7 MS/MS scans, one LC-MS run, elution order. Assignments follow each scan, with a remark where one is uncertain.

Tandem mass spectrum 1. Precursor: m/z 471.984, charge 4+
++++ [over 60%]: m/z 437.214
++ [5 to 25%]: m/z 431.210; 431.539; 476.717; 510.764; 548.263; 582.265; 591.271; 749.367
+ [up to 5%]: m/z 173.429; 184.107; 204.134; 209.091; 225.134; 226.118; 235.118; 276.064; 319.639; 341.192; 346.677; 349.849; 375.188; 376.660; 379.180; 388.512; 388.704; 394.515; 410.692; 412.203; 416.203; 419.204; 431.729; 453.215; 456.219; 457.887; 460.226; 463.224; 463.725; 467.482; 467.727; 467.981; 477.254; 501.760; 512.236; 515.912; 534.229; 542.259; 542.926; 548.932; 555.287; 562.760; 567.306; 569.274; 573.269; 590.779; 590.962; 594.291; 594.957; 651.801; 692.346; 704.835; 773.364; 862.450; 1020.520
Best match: NKPHC[+58.0055]NIGTIGHVDHGK
Match confidence: very likely
Alternative assignments: -
Assignments:
m/z 204.13: y2
m/z 225.13: b2-H2O
m/z 226.12: b2-NH3
m/z 319.64: b5^2
m/z 341.19: y3
m/z 346.68: y6^2
m/z 375.19: y7^2
m/z 376.66: b6^2
m/z 431.73: y8^2
m/z 456.22: y4
m/z 460.23: b4-NH3
m/z 467.48: p-H2O^4
m/z 467.73: p-NH3^4
m/z 467.98: p-NH3^4 iso1
m/z 477.25: b4
m/z 501.76: y10-H2O^2
m/z 510.76: y10^2
m/z 512.24: b9^2
m/z 515.91: y14^3
m/z 548.26: y15^3
m/z 555.29: y5
m/z 567.31: y11^2
m/z 590.96: y16^3
m/z 692.35: y6
m/z 704.84: y13^2
m/z 749.37: y7
m/z 773.36: y14^2
m/z 862.45: y8
m/z 1020.52: y10

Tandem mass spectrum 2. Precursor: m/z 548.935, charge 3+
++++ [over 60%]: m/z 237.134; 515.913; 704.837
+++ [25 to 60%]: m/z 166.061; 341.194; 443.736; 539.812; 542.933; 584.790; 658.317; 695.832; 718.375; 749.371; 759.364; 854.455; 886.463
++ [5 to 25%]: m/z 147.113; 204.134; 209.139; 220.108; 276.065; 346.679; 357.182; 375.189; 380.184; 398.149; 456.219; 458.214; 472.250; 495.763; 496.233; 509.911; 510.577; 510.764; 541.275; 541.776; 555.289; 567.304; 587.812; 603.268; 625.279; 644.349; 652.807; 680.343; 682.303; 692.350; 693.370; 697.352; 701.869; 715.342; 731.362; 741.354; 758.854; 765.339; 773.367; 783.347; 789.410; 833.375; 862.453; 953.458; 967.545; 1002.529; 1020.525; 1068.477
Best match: VHC[+58.0055]NIGTIGHVDHGK
Match confidence: very likely
Alternative assignments: -
Assignments:
m/z 147.11: y1
m/z 204.13: y2
m/z 209.14: a2
m/z 237.13: b2
m/z 276.07: int. C[+58.0055]N
m/z 341.19: y3
m/z 346.68: y6^2
m/z 375.19: y7^2
m/z 398.15: b3
m/z 456.22: y4
m/z 510.76: y10^2
m/z 515.91: y14^3
m/z 542.93: p-H2O^3
m/z 555.29: y5
m/z 567.30: y11^2
m/z 625.28: b5
m/z 652.81: b12^2
m/z 682.30: b6
m/z 692.35: y6
m/z 695.83: y13-H2O^2
m/z 704.84: y13^2
m/z 731.36: y7-H2O
m/z 749.37: y7
m/z 765.34: b7-H2O
m/z 773.37: y14^2
m/z 783.35: b7
m/z 862.45: y8
m/z 953.46: b9
m/z 1020.53: y10

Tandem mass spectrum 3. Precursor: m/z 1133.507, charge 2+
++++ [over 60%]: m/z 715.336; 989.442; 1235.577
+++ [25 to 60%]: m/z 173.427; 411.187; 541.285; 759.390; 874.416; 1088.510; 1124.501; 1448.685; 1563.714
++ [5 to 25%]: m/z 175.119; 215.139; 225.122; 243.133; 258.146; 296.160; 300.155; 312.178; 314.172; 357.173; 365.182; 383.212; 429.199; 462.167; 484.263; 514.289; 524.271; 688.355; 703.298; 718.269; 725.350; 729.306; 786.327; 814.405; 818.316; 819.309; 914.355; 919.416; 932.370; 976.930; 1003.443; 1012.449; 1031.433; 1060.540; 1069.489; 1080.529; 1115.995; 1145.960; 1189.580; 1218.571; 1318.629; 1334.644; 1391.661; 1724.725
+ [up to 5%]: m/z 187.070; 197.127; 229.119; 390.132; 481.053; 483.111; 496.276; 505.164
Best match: ELADLC[+58.0055]DGGVFVDDAFGTAHR
Match confidence: very likely
Alternative assignments: -
Assignments:
m/z 175.12: y1
m/z 187.07: int. AD
m/z 215.14: a2
m/z 225.12: b2-H2O
m/z 229.12: int. DL
m/z 243.13: b2
m/z 296.16: b3-H2O
m/z 300.16: int. LAD
m/z 312.18: y2
m/z 314.17: b3
m/z 383.21: y3
m/z 390.13: int. DLC[+58.0055]
m/z 411.19: b4-H2O
m/z 429.20: b4
m/z 484.26: y4
m/z 524.27: b5-H2O
m/z 541.29: y5
m/z 688.36: y6
m/z 703.30: b6
m/z 759.39: y7
m/z 818.32: b7
m/z 874.42: y8
m/z 914.36: b9-H2O
m/z 919.42: y17^2
m/z 932.37: b9
m/z 976.93: y18^2
m/z 989.44: y9
m/z 1003.44: y19-H2O^2
m/z 1012.45: y19^2
m/z 1031.43: b10
m/z 1088.51: y10
m/z 1124.50: p-H2O^2
m/z 1218.57: y11-NH3
m/z 1235.58: y11
m/z 1334.64: y12
m/z 1391.66: y13
m/z 1448.69: y14
m/z 1563.71: y15
m/z 1724.73: y16

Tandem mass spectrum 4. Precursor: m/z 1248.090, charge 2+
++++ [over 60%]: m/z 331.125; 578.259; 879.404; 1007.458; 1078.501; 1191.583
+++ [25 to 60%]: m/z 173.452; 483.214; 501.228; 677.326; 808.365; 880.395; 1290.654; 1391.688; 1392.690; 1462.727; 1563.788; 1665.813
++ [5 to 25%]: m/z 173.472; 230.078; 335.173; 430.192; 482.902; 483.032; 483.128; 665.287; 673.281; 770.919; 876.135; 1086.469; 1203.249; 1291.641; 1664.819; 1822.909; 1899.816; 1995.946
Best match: TNDVAGDGTTTATVLAQAMVNEGMK
Match confidence: near certain
Alternative assignments: -
Modified residues: none
Backbone bonds with an ion: 17 of 24
Assignments:
m/z 230.08: int. ND
m/z 331.13: b3
m/z 335.17: y3
m/z 430.19: b4
m/z 483.21: b5-H2O
m/z 501.23: b5
m/z 578.26: y5
m/z 673.28: b7
m/z 677.33: y6
m/z 808.37: y7
m/z 879.40: y8
m/z 1007.46: y9
m/z 1078.50: y10
m/z 1086.47: b12-H2O
m/z 1191.58: y11
m/z 1290.65: y12
m/z 1391.69: y13
m/z 1392.69: y13 iso1
m/z 1462.73: y14
m/z 1563.79: y15
m/z 1664.82: y16
m/z 1665.81: y16 iso1
m/z 1822.91: y18

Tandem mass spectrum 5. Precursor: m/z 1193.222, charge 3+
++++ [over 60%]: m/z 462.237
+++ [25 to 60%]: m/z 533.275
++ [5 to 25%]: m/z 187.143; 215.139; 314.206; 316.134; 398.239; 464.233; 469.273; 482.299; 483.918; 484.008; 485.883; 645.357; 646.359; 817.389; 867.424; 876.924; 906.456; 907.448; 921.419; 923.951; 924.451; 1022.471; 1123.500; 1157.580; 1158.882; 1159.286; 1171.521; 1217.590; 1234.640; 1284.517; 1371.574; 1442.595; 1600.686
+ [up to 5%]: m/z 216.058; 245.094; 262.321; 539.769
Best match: TIVYSVNENTLTAEDTIISAASC[+58.0055]TTNC[+58.0055]LAPM[+15.9949]AK
Match confidence: very likely
Alternative assignments: -
Assignments:
m/z 187.14: a2
m/z 215.14: b2
m/z 245.09: int. PM[+15.9949]
m/z 314.21: b3
m/z 316.13: int. APM[+15.9949]
m/z 398.24: y4-CH4SO
m/z 462.24: y4
m/z 469.27: y5-CH4SO
m/z 533.28: y5
m/z 645.36: b6-H2O
m/z 646.36: y6
m/z 906.46: b8
m/z 921.42: y8
m/z 1022.47: y9
m/z 1123.50: y10
m/z 1217.59: b11-NH3
m/z 1234.64: b11
m/z 1284.52: y11
m/z 1371.57: y12
m/z 1442.60: y13
m/z 1600.69: y15

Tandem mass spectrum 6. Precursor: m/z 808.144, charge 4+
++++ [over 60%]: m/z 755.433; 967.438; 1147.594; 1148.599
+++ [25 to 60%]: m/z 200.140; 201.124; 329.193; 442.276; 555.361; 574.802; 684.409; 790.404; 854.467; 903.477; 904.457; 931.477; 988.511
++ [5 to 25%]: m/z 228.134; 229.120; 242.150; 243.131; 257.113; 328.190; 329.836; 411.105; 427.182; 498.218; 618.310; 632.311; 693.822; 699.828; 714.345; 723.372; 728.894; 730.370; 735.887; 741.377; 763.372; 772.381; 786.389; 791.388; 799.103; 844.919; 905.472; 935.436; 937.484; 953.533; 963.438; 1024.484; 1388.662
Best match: EGIIQEALVETIGC[+58.0055]SGMTHSAAM[+15.9949]AAEILPGR
Match confidence: likely
Alternative assignments: EGIIQEALVETIGC[+58.0055]SGM[+15.9949]THSAAMAAEILPGR, long shot
The doubt is over which residue is modified.
Assignments for the first candidate:
m/z 329.19: y3
m/z 442.28: y4
m/z 555.36: y5
m/z 684.41: y6
m/z 723.37: b7-H2O
m/z 741.38: b7
m/z 755.43: y7
m/z 786.39: y15^2
m/z 854.47: b8
m/z 935.44: y19-CH4SO^2
m/z 953.53: b9
m/z 967.44: y19^2

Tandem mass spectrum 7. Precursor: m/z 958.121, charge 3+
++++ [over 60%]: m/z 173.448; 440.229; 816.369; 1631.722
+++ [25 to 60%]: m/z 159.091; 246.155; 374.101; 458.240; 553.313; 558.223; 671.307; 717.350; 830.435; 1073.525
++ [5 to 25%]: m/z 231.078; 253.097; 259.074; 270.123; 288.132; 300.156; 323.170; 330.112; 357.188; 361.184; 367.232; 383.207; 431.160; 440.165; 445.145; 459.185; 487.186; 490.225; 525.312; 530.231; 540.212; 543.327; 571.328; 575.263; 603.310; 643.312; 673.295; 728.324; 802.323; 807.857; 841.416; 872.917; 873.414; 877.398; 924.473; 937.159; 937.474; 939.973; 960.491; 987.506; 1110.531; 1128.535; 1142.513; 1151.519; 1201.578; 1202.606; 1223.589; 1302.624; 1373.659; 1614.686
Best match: GIWTIPC[+58.0055]DIALPC[+58.0055]ATQNELNLEDAR
Match confidence: very likely
Alternative assignments: -
Assignments:
m/z 159.09: Imm-W
m/z 231.08: int. PC[+58.0055]-CO
m/z 246.16: y2
m/z 259.07: int. PC[+58.0055]
m/z 270.12: int. WT-H2O
m/z 288.13: int. WT
m/z 300.16: int. DIA
m/z 330.11: int. PC[+58.0055]A
m/z 357.19: b3
m/z 361.18: y3
m/z 374.10: int. PC[+58.0055]D
m/z 431.16: int. PC[+58.0055]AT
m/z 440.23: b4-H2O
m/z 458.24: b4
m/z 487.19: int. IPC[+58.0055]D
m/z 490.23: y4
m/z 543.33: a5
m/z 553.31: b5-H2O
m/z 558.22: int. PC[+58.0055]DIA
m/z 571.33: b5
m/z 603.31: y5
m/z 643.31: y11-NH3^2
m/z 671.31: int. PC[+58.0055]DIAL
m/z 717.35: y6
m/z 807.86: y14-NH3^2
m/z 816.37: y14^2
m/z 830.44: y7
m/z 872.92: y15^2
m/z 873.41: y15^2 iso1
m/z 1073.53: y9
m/z 1110.53: b10-H2O
m/z 1128.54: b10
m/z 1142.51: y20-H2O^2
m/z 1151.52: y20^2
m/z 1201.58: y10
m/z 1302.62: y11
m/z 1373.66: y12
m/z 1614.69: y14-NH3
m/z 1631.72: y14

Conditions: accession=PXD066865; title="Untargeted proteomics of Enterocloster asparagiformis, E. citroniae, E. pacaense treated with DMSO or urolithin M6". Recorded for this sample: material: cell lysate; treatment: vehicle (DMSO); time: 4 h. The protein sample was treated with trypsin for digestion. Recorded on Orbitrap Fusion.